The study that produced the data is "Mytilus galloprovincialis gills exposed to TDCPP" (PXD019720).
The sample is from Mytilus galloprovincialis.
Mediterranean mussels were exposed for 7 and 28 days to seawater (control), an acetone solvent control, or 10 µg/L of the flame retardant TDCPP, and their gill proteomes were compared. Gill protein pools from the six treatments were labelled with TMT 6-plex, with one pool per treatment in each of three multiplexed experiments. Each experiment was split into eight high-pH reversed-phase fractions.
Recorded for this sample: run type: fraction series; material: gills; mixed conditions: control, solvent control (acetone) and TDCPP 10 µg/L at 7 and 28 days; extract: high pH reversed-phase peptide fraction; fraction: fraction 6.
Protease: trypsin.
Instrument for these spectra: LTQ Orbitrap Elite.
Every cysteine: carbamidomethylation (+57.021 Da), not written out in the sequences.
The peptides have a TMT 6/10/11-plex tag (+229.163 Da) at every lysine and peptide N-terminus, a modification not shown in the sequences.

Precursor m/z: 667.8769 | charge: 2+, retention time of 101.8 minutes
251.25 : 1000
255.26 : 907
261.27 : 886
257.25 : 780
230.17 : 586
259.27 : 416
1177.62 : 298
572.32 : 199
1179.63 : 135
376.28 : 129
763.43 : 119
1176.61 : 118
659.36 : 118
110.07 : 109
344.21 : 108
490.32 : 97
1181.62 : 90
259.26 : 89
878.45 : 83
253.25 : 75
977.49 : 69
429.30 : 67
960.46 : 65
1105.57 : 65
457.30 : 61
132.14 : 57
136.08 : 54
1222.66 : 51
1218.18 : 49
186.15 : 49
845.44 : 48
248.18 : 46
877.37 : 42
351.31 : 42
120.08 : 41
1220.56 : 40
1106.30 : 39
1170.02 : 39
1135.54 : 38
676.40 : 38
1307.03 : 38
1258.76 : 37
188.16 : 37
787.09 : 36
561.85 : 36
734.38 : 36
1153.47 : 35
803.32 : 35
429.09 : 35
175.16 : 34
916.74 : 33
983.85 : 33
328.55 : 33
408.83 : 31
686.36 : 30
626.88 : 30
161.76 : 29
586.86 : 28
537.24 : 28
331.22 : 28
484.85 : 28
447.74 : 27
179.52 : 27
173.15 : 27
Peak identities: 230.17 = intact tag, 572.32 = b(3), 376.28 = y(1), 763.43 = y(4), 659.36 = b(4), 344.21 = b(1), 490.32 = y(2), 878.45 = y(5), 429.30 = a(2), 457.30 = b(2), 845.44 = b(5), 676.40 = y(3)
Call: NLDSWNK
Match probability: 0.90
Next best: none
PTMs: only the fixed ones
Chemical formula: C54[13C]8H97N13[15N]2O17
Calculated mass: 1333.7396 Da
Backbone bonds with an ion: 6 of 6
From protein: Dynein axonemal heavy chain 7 (MGAL_10B016039, A0A8B6FCI2)
Protein's organism: Mytilus galloprovincialis